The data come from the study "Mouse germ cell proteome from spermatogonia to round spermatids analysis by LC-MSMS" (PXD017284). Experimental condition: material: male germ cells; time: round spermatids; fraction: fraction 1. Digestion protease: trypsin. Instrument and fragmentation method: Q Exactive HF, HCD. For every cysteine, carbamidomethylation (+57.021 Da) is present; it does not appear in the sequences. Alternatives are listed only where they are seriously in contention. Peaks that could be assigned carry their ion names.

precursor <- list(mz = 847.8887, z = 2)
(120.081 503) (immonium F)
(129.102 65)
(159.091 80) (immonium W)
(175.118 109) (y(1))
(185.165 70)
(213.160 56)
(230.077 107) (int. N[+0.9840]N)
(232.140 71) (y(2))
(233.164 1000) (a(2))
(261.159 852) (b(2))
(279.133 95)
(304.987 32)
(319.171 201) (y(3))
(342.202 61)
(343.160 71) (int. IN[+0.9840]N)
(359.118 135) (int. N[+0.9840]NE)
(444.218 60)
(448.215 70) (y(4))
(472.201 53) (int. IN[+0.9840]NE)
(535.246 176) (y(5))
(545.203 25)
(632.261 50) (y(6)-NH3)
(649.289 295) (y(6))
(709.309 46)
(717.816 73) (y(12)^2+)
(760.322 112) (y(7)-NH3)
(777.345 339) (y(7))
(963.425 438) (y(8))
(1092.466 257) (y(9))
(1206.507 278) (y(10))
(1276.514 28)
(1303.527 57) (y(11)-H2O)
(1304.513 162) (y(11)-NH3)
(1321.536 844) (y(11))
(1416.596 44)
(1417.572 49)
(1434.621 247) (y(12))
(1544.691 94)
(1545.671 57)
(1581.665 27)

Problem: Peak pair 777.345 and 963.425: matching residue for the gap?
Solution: Between the peaks lies a gap of 186.080, matching tryptophan (W), for which the residue mass is 186.079.

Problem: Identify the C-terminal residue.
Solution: Arginine [R].

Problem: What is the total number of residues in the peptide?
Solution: The peptide has 14 residues.

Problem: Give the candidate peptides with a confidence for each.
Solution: IFIN[+0.9840]NEWQNSESGR (prob. 98%)

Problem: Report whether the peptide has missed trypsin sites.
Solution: None.